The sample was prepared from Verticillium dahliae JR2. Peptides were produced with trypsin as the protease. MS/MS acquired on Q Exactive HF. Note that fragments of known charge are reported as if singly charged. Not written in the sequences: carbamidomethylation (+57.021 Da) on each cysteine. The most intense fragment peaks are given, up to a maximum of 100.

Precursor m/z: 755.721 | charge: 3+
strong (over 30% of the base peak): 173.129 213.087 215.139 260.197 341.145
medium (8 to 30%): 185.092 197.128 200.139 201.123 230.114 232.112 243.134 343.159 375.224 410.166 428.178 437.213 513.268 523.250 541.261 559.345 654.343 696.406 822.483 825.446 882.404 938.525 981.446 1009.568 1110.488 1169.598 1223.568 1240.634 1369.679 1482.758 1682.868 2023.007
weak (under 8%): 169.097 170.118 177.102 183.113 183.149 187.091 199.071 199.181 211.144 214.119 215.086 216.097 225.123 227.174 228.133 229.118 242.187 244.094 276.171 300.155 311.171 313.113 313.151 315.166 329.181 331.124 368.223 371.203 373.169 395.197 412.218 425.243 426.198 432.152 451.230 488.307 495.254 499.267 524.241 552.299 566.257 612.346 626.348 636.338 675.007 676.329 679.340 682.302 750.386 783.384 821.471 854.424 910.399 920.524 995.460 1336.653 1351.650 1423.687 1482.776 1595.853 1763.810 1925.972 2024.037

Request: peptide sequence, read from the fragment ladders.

The precursor ion at m/z 755.721 carries charge 3+, so its neutral mass is 2264.141 Da.

Here is the y series, read from the C-terminus and starting from water plus a proton (19.018):
y2 260.197: +241.179 = a gap that may be K + L/I (this step gives no order)
y3 375.224: +115.027 = D
y4 488.307: +113.083 = L/I
y5 559.345: +71.038 = A
y6 696.406: +137.061 = H
y7 825.446: +129.040 = E
y8 938.525: +113.079 = L/I
y9 1009.568: +71.043 = A
y10 1169.598: +160.030 = C(+57.02)
y11 1240.634: +71.036 = A
y12 1369.679: +129.045 = E
y13 1482.758: +113.079 = L/I
y14 1595.853: +113.095 = L/I
y15 1682.868: +87.015 = S
y17 1925.972: +243.104 = a gap that may be D + K, or D + Q, or E + N, or G + W (this step gives no order)
y18 2023.007: +97.035 = P
How far from the last y ion to MH+? 242.14 = a gap that may be E + L/I, or K + N (this step gives no order)

b series from the N-terminal end, starting value H+ (1.007):
b2 243.134: +242.127 = a gap that may be E + L/I, or K + N (this step gives no order)
b ion 783.384: +540.250 = a gap, left open

What the steps support is <gap 242.127>P<gap 243.104>SLLEACALEHALD<gap 241.179>; they leave the rest open. L is written for L/I.

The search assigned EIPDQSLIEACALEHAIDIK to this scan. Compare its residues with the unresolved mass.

EI weighs 242.127, for the gap of 242.127.
DQ weighs 243.086, for the gap of 243.104.
IK weighs 241.179, for the gap of 241.179.
The whole peptide comes to 2264.136 Da, against 2264.141 measured.

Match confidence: secure, 99%
Peaks accounted for:
y2 260.197
y3 375.224
y4 488.307
y5 559.345
y6 696.406
y7 825.446
y8 938.525
y9 1009.568
y10 1169.598
y11 1240.634
y12 1369.679
y13 1482.758
y14 1595.853
y15 1682.868
y17 1925.972
y18 2023.007
y18 3+ 675.007
b2 243.134
b7 783.384
y2-H2O 242.187
y8-H2O 920.524
y12-H2O 2+ 676.329
b2-H2O 225.123
b13-NH3 1423.687
a2 215.139
internal SL-CO 173.129
internal SL-H2O 183.113
internal IP-CO 183.149
internal PD-CO 185.092
internal LI-CO 199.181
internal SL 201.123
internal IP 211.144
internal PD 213.087
internal QS 216.097
internal LI 227.174
internal ID 229.118
internal DQ 244.094
internal AID 300.155
internal QSL-H2O 311.171
internal DQS-H2O 313.113
internal QSL 329.181
internal DQS 331.124
internal PDQ 341.145
internal PDQS 428.178
internal EACA 432.152
internal HAID 437.213
internal ALEH 451.230
internal PDQSL 541.261
internal PDQSLI 654.343